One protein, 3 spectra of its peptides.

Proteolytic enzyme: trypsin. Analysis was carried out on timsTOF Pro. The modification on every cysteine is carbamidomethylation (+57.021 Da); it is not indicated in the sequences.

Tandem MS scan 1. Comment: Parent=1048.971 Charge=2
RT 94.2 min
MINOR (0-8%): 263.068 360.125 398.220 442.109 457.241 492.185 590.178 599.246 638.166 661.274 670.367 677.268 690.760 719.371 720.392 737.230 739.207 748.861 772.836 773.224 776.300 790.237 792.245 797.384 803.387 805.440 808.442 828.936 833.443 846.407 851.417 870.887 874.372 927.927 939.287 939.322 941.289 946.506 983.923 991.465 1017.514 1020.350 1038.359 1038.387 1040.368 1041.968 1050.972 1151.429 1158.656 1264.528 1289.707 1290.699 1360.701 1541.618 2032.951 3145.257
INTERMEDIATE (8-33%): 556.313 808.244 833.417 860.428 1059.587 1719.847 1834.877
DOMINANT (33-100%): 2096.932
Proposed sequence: DM[Oxidation]DPDM[Oxidation]AMVLINYVYFK, 99%
Marked peaks: b_2+ at 263.07, M[Oxidation]DP internal at 360.13, y_3+ at 457.24, y_4+ at 556.31, b_5+ at 590.18, y_5+ at 719.37, b_7-H2O+ at 790.24, y_13-NH3++ at 803.39, b_7+ at 808.24, y_6+ at 833.42, y_14-H2O++ at 851.42, y_14++ at 860.43, b_8+ at 939.29, y_7+ at 946.51, y_16++ at 991.47, b_9-H2O+ at 1020.35, b_9+ at 1038.36, y_8+ at 1059.59, b_10+ at 1151.43, y_9+ at 1158.66, b_11+ at 1264.53, y_10+ at 1289.71, b_13+ at 1541.62, y_14+ at 1719.85, y_15+ at 1834.88, precursor+ at 2096.93

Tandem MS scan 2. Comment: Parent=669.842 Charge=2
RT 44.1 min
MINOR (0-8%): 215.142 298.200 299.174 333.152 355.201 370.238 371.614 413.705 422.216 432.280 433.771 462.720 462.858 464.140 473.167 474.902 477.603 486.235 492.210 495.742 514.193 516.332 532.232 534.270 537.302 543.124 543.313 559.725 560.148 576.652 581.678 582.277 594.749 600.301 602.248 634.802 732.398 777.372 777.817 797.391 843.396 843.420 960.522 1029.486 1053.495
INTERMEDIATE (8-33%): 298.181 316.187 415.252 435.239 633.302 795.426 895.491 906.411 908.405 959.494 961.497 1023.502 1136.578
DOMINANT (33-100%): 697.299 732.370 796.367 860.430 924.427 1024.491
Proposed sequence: TTIVQVDM[Oxidation]M[Oxidation]IR, 99%
Marked peaks: b_3-H2O+ at 298.18, b_3+ at 316.19, b_4+ at 415.25, y_3+ at 435.24, y_7++ at 462.72, b_5+ at 543.31, y_4+ at 582.28, y_5-CH4SO+ at 633.30, y_5+ at 697.30, y_6-CH4SO+ at 732.37, y_6+ at 796.37, y_7-CH4SO+ at 860.43, y_7-H2O+ at 906.41, y_7+ at 924.43, y_8-CH4SO+ at 959.49, y_8+ at 1023.50, y_9+ at 1136.58

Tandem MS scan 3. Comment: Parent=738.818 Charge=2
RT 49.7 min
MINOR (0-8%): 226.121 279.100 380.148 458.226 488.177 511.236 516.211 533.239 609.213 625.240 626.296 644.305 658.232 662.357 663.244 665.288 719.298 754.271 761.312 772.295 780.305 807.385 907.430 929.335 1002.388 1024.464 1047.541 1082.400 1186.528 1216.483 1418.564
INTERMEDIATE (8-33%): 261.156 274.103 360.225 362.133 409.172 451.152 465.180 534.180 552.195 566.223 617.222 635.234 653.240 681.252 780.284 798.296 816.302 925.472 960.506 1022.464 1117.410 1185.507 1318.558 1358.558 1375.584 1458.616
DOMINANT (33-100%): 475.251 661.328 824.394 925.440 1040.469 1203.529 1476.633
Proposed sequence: TGDYDTYWDVNK, 99%
Marked peaks: y_2+ at 261.16, b_3+ at 274.10, DY internal at 279.10, y_3+ at 360.23, YDT-H2O internal at 362.13, YDT internal at 380.15, y_4-NH3+ at 458.23, YWD internal at 465.18, y_4+ at 475.25, b_5-H2O+ at 534.18, b_5+ at 552.20, DTYW internal at 566.22, b_6-H2O+ at 635.23, y_5-NH3+ at 644.31, b_6+ at 653.24, y_5+ at 661.33, b_7-H2O+ at 798.30, b_7+ at 816.30, y_6+ at 824.39, y_7-H2O+ at 907.43, y_7+ at 925.44, b_8+ at 1002.39, y_8-H2O+ at 1022.46, y_8+ at 1040.47, b_9+ at 1117.41, y_9-H2O+ at 1185.51, y_9+ at 1203.53, b_10+ at 1216.48, y_10+ at 1318.56, y_11-NH3+ at 1358.56, y_11+ at 1375.58, precursor+ at 1476.63

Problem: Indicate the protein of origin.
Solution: Serpin domain-containing protein (A0A8C9YKK6, Sander lucioperca).

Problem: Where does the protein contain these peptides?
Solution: DMDPDMAMVLINYVYFK (187-203), TTIVQVDMMIR (225-235), TGDYDTYWDVNK (236-247).

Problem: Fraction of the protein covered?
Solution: Residue count: 40 covered of 402 total (10%).